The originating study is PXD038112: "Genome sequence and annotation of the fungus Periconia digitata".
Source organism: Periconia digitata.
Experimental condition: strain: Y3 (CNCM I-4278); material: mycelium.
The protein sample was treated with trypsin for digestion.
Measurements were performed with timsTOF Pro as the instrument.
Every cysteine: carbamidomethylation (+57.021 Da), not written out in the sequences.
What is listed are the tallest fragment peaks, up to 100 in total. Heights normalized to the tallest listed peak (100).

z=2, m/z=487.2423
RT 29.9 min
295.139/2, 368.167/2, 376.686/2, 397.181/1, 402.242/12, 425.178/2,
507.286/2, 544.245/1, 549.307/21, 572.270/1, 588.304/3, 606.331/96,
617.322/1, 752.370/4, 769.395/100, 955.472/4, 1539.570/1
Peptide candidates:
#1 GFYGFLNR [99%]
Chemical formula: C47H64N12O11
Precursor error: -12.0 ppm
Matched intensity: 94%
From protein: 21 kDa subunit of NADH dehydrogenase (PDIGIT_LOCUS11461, A0A9W4UKI9)
Protein positions: 18-25
Organism: Periconia digitata
Observed mass: 972.470 Da
Residues the ladder does not order: G1-F2, L6-R8
Peak assignments: y6-17^2 at 376.686 | a4 at 397.181 | y3 at 402.242 | b4 at 425.178 | y4 at 549.307 | y5 at 606.331 | y6-17 at 752.370 | y6 at 769.395